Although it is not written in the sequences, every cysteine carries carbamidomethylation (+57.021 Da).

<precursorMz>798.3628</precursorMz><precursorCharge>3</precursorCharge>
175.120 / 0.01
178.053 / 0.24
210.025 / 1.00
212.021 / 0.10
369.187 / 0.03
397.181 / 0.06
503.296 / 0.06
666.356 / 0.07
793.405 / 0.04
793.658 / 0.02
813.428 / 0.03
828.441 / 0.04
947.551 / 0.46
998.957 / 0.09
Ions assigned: y1 = 175.120; a4 = 369.187; b4 = 397.181; y5 = 503.296; y6 = 666.356; y7 = 813.428; y19^2 = 998.957
Ranking: {"TSAHPSKPNDGGDSDNFYGLTGR": "60%"}

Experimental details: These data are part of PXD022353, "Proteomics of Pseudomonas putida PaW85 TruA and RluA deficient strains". Taxon: Pseudomonas putida KT2440. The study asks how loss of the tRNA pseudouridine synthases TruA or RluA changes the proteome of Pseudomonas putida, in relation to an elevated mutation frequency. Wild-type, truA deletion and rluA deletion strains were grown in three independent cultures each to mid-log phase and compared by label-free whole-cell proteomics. Experimental condition: strain: PaW85 (KT2440 isogenic); material: whole cells; genotype: truA deletion; medium: M9 glucose + casamino acids; time: mid-log phase. Enzymatic digestion was performed using trypsin. Source instrument: LTQ Orbitrap XL.